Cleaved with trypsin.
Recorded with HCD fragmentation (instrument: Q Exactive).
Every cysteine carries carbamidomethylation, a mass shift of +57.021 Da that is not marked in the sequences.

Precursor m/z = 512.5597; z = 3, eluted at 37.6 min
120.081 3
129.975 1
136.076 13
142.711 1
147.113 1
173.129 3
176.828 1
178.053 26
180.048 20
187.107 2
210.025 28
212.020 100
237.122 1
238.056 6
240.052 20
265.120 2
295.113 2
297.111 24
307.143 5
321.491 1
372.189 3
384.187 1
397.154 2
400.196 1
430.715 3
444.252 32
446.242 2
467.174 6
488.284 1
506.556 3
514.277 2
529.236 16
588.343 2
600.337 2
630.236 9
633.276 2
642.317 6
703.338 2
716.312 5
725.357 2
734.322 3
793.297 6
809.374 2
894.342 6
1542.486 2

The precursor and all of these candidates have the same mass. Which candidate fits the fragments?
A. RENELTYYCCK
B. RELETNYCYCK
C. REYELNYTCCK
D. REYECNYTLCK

Answer: A
Ion types: b and y; matched: 12 for A, 6 for B, 3 for C and 2 for D.

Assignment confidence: almost certain
Peak assignments:
| m/z | ion |
|---|---|
| 136.076 | Imm-Y |
| 147.113 | y1 |
| 265.120 | b4++ |
| 307.143 | y2 |
| 372.189 | b6++ |
| 397.154 | y5++ |
| 400.196 | b3 |
| 467.174 | y3 |
| 506.556 | p-H2O+++ |
| 529.236 | b4 |
| 630.236 | y4 |
| 642.317 | b5 |
| 725.357 | b6-H2O |
| 793.297 | y5 |
| 894.342 | y6 |